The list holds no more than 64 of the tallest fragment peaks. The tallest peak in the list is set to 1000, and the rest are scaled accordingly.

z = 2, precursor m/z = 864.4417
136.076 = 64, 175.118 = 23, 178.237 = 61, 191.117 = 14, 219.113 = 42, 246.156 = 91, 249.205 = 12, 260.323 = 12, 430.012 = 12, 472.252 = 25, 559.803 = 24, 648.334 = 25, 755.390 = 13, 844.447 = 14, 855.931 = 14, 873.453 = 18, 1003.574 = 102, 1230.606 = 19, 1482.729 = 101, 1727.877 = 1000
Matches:
1. AFYVEDLYVRPEAR, probability 90%
Modified residues: none; Precursor mass error: +0.6 ppm; Share of listed intensity explained: 92%; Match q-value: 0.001; Protein match: Diamine acetyltransferase 2-like (LOC113493024, A0A7E5VE66); Residues: 89-102; Species: Trichoplusia ni; Measured neutral mass: 1726.869 Da; Order not shown by the fragments: A1-F2, Y3-E5, L7-R10, P11-E12
Assignments:
175.118 → y1 +R
246.156 → y2 +A
472.252 → y4 +PE
1003.574 → y8
559.803 → y9²⁺ +D
755.390 → y12²⁺ +YVE
219.113 → b2 +AF
1482.729 → b12
873.453 → y7-NH3
1230.606 → y10-NH3
191.117 → a2
855.931 → parent-NH3²⁺
1727.877 → parent
136.076 → immonium Y

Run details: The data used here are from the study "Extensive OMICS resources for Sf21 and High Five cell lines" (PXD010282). Species in the dataset: Spodoptera frugiperda and Trichoplusia ni. The sample: strain: High Five; material: cells; extract: tryptic peptides, high pH reversed-phase prefractionated; method: MaxQuant Andromeda peak list, HCD FTMS. The protease here was trypsin. Processing: isotope clusters collapsed and converted to charge 1; other peaks left as measured.